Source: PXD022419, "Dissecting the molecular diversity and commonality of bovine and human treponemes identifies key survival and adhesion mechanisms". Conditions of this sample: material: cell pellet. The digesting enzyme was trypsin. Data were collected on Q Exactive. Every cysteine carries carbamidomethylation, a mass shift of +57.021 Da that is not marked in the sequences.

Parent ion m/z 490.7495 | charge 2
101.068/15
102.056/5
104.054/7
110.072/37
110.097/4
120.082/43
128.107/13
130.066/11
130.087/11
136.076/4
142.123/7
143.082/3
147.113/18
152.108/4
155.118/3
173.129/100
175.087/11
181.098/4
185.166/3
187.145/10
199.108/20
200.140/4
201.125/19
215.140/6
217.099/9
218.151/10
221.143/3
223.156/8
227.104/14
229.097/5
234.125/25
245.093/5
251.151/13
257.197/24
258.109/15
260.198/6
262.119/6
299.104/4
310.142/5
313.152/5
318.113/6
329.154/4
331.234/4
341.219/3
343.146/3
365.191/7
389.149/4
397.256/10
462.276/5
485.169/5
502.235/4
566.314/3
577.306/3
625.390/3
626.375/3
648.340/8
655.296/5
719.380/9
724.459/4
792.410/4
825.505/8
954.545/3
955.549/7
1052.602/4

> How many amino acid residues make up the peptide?
The peptide is 9 residues long.

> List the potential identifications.
1. NFAADMLAK, very strong, 99%

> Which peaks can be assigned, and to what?
120.082 imm. F, 234.125 a2, 201.125 y2-NH3, 147.113 y1, 258.109 internal-AAD, 130.087 y1-NH3, 218.151 y2, 719.380 y7, 648.340 y6, 104.054 imm. M, 318.113 internal-ADM, 262.119 b2, 462.276 y4, 245.093 b2-NH3, 331.234 y3, 200.140 y2-H2O, 389.149 internal-AADM, 577.306 y5

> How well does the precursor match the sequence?
The calculated m/z is 490.7471, so the error is +4.8 ppm.

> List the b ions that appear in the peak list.
b2.